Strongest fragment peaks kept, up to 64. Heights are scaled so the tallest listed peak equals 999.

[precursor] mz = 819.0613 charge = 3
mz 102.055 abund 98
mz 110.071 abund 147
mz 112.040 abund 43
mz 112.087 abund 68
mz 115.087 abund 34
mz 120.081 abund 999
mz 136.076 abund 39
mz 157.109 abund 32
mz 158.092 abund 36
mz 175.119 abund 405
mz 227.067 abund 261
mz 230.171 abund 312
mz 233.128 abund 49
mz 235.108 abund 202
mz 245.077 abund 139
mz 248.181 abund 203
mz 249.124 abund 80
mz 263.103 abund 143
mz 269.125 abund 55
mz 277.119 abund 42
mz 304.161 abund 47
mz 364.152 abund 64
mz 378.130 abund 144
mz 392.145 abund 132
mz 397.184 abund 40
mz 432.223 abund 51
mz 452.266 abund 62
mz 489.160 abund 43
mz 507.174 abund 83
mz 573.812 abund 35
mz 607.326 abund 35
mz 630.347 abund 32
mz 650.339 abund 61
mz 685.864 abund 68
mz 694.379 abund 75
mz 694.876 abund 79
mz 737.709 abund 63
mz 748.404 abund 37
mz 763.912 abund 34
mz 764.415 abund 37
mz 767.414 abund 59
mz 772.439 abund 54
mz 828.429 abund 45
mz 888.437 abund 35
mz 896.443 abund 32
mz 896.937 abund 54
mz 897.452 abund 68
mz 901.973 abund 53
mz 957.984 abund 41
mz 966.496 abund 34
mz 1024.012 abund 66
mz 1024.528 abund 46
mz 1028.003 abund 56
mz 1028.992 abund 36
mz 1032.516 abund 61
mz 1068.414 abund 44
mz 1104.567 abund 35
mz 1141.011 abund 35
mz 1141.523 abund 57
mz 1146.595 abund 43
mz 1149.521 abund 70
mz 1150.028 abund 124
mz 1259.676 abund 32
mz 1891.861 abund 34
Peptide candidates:
* (+42.01)-SDFDEFERQLNENK(+229.16)QER (confident, 99%)
Calculated mass: 2454.1614 Da
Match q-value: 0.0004
Measured neutral mass: 2454.162 Da
Peak annotations: [(102.055, "a1"), (112.087, "imm(R-NH3)"), (120.081, "imm(F)"), (157.109, "y1-H2O"), (158.092, "y1-NH3"), (175.119, "y1"), (227.067, "b2-H2O"), (230.171, "whole tag"), (235.108, "internal DF-CO"), (245.077, "b2"), (249.124, "internal EF-CO"), (263.103, "internal DF"), (277.119, "internal EF"), (304.161, "y2"), (364.152, "a3"), (378.130, "internal DFD"), (392.145, "b3"), (432.223, "y3"), (452.266, "y5++"), (489.160, "b4-H2O"), (507.174, "b4"), (573.812, "y7++"), (630.347, "y8++"), (685.864, "y9-NH3++"), (694.379, "y9++"), (694.876, "y9++ 13C"), (737.709, "y15+++"), (763.912, "y10-NH3++"), (764.415, "y10-NH3++ 13C"), (772.439, "y10++"), (828.429, "y11-NH3++"), (901.973, "y12-NH3++"), (966.496, "y13-NH3++"), (1024.012, "y14-NH3++"), (1032.516, "y14++"), (1068.414, "b8"), (1141.011, "b16++"), (1146.595, "y7"), (1259.676, "y8")]

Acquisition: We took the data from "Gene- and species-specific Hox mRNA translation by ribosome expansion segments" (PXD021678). The sample was prepared from Mus musculus. The study asks how a stem-loop in the 5' UTR of mouse Hoxa9 mRNA recruits ribosomes through rRNA expansion segment ES9S. RNA-protein complexes were pulled down with 4xS1m-aptamer fusion RNAs (Hoxa9 elements P3 and P4 in C3H/10T1/2 cell lysate; Hoxa9 IRES180 and an unrelated viral IRES in E11.5 embryo lysate) against an aptamer-only control, and quantified by TMT 6plex. 4xS1m aptamer RNA affinity pulldown from cryomilled lysates, RNase A elution, reduction/alkylation, trypsin digestion, C18 desalting, TMT 6plex labelling; nano-UPLC C18 180 min gradient, Orbitrap Elite data-dependent top-15 HCD. Recorded for this sample: strain: C3H/10T1/2; material: cell lysate; extract: 4xS1m aptamer RNA pulldown, RNase A eluate. Cleavage enzyme: trypsin. Data were collected with HCD fragmentation on LTQ Orbitrap Elite.